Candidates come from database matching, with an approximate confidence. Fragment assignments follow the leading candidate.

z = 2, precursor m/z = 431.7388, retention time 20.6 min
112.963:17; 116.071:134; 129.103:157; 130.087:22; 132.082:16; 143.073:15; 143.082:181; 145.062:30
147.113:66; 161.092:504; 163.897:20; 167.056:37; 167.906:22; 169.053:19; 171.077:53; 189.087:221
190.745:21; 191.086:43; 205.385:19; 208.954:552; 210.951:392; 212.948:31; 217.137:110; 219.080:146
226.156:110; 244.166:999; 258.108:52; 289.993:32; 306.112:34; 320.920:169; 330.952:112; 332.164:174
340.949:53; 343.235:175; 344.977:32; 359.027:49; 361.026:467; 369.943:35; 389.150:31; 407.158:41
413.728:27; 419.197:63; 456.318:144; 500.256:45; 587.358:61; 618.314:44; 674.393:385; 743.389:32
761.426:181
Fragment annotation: y1 = 147.113 | y2 = 244.166 | y3 = 343.235 | y4 = 456.318 | y5 = 587.358 | y6 = 674.393 | y7 = 761.426 | b2 = 189.087 | b4 = 407.158 | y1-H2O = 129.103 | y1-NH3 = 130.087 | y2-H2O = 226.156 | b2-H2O = 171.077 | b3-H2O = 258.108 | b4-H2O = 389.150 | a2 = 161.092 | int(SM-CO) = 191.086 | int(SM) = 219.080 | int(SSM) = 306.112 | int(SMI) = 332.164 | int(SSMI) = 419.197
Candidate: TSSMIVPK
Certainty: 99%
Also possible: none
Mods: none
Formula: C37H67N9O12S
Mass error: +0.1 ppm
Share of listed intensity explained: 57%

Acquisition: The biological material was derived from Homo sapiens. Fragmentation was carried out by HCD.